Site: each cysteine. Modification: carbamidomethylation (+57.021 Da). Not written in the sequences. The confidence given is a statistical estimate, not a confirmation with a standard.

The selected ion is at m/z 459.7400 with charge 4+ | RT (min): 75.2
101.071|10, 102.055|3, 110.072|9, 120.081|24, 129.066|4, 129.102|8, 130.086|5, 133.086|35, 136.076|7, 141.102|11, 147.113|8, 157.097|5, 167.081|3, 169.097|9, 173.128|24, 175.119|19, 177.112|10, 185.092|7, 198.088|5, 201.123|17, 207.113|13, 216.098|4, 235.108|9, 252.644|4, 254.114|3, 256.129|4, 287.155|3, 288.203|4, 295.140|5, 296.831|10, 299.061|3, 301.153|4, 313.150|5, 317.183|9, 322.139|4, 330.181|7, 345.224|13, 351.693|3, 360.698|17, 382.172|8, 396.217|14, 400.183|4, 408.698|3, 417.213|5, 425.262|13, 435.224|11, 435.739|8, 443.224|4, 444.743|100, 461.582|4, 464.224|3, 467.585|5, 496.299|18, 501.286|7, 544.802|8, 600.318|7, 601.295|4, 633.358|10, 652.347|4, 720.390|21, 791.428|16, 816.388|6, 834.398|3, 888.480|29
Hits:
- LSFSPSQSLPASHAHLR picked at isotope +1	80%
- LSFSPSQ[Deamidated]SLPASHAHLR	10%
Protein match: Alpha-2-macroglobulin (A2M, P01023)
Protein positions: 570-586
Species: Homo sapiens
Measured neutral mass: 1834.931 Da (M+1 peak)
Peaks accounted for (best match): 175.119 -> y1, 288.203 -> y2, 425.262 -> y3, 496.299 -> y4, 633.358 -> y5, 317.183 -> y5^2, 720.390 -> y6, 360.698 -> y6^2, 791.428 -> y7, 396.217 -> y7^2, 888.480 -> y8, 444.743 -> y8^2, 296.831 -> y8^3, 501.286 -> y9^2, 544.802 -> y10^2, 652.347 -> y12^2, 467.585 -> y13^3, 201.123 -> b2, 435.224 -> b4, 834.398 -> b8, 351.693 -> y6-H2O^2, 435.739 -> y8-H2O^2, 600.318 -> y11-NH3^2, 330.181 -> b3-H2O, 417.213 -> b4-H2O, 601.295 -> b6-H2O, 816.388 -> b8-H2O, 173.128 -> a2, 141.102 -> internal-PA-CO, 157.097 -> internal-SP-CO, 167.081 -> internal-SP-H2O, 169.097 -> internal-PA, 185.092 -> internal-SP, 198.088 -> internal-SQ-H2O, 207.113 -> internal-SF-CO, 216.098 -> internal-SQ, 235.108 -> internal-SF, 256.129 -> internal-PAS, 295.140 -> internal-PSQ-H2O, 313.150 -> internal-PSQ, 322.139 -> internal-SFS, 400.183 -> internal-SPSQ, 464.224 -> internal-PASHA, 101.071 -> Imm-Q, 110.072 -> Imm-H, 120.081 -> Imm-F

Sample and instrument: The sample comes from Homo sapiens. MS2 fragmentation method: HCD.